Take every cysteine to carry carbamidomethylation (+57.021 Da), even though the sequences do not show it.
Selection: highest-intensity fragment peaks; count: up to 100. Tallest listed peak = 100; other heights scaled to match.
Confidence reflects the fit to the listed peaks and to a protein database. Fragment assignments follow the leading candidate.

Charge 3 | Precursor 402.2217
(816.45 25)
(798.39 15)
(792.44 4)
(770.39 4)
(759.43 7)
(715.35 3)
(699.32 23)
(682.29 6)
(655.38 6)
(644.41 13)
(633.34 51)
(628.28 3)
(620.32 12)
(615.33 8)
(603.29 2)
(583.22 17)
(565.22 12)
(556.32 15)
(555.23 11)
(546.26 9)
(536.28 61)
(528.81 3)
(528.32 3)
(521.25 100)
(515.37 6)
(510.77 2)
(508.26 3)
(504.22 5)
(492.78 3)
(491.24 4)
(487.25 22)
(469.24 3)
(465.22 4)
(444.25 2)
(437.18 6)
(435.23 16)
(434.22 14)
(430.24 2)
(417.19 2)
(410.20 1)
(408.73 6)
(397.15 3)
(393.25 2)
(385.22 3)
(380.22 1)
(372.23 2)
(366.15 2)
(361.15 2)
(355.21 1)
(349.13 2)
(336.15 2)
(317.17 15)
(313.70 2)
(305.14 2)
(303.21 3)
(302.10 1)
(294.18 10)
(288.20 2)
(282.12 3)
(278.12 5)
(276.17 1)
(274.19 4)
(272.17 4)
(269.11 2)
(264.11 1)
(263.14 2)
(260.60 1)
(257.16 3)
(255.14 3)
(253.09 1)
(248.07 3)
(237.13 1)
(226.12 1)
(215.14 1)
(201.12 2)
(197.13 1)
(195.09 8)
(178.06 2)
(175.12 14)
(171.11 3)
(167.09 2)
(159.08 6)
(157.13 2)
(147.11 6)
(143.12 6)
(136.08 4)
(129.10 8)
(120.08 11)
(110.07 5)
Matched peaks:
imm(H) 110.07
imm(F) 120.08
y1-18 129.10
imm(Y) 136.08
y1 147.11
a2 157.13
y3^2 197.13
y2-18 276.17
y2 294.18
y3 393.25
y8^2 510.77
y4 556.32
y5 655.38
y6 792.44
Best match: IANNHVYVFK
ID confidence: probable
Mods: none | Molecular formula: C57H85N15O14 | Calculated monoisotopic mass: 1203.6400 Da | Error: +2.7 ppm | Share of listed intensity explained: 11% | Bonds covered: 7 of 9 | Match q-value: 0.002 | Protein match: DNA-directed RNA polymerase subunit beta (PPAR00522_LOCUS4859, A0A7S0YCC4) | Residues: 206-215 | Observed mass: 1203.643 Da

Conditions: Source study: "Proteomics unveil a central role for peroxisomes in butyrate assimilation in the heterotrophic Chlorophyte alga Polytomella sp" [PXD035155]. This sample is of Polytomella sp. SAG 198.80 origin. Sample conditions: strain: SAG 198.80; material: cells; medium: HAP medium with acetate (1 gC/L); time: exponential growth phase. Protease: trypsin. Instrument | Q Exactive HF.